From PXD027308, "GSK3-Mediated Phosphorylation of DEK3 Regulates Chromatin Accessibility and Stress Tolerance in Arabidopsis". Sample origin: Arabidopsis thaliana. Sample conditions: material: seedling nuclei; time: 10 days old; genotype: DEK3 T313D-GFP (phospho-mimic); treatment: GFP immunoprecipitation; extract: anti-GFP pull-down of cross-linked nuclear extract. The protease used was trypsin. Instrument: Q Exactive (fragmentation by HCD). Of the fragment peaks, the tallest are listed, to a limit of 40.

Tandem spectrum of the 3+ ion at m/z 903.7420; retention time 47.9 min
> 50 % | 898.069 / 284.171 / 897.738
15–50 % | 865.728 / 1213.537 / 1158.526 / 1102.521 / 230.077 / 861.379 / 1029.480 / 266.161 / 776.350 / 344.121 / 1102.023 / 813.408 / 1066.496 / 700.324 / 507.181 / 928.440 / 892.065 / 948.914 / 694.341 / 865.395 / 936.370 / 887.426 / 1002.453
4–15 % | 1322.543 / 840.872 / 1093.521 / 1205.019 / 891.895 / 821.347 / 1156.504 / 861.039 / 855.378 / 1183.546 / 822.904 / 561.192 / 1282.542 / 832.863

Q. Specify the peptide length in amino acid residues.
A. It contains 23 residues.

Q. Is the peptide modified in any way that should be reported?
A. No, none.

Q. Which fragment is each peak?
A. 284.17 y2, 700.32 y6, 813.41 y7, 928.44 y8, 1029.48 y9, 1158.53 y10, 694.34 y12^2, 822.90 y14^2, 887.43 y15^2, 1002.45 y17^2, 1066.50 y18^2, 1102.02 y19^2, 1183.55 y20^2, 865.40 y22^3, 230.08 b2, 344.12 b3, 507.18 b4, 821.35 b7, 936.37 b8, 1322.54 b11, 776.35 b13^2, 840.87 b14^2, 948.91 b16^2, 1213.54 b21^2, 266.16 y2-H2O, 1093.52 y19-NH3^2, 561.19 b5-NH3, 1205.02 b21-NH3^2, 897.74 precursor-H2O^3, 898.07 precursor-NH3^3, 865.73 y22^3+i, 1102.52 y19^2+i

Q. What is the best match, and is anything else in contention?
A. DNNYAKDDEKETKETDITEADHK - confident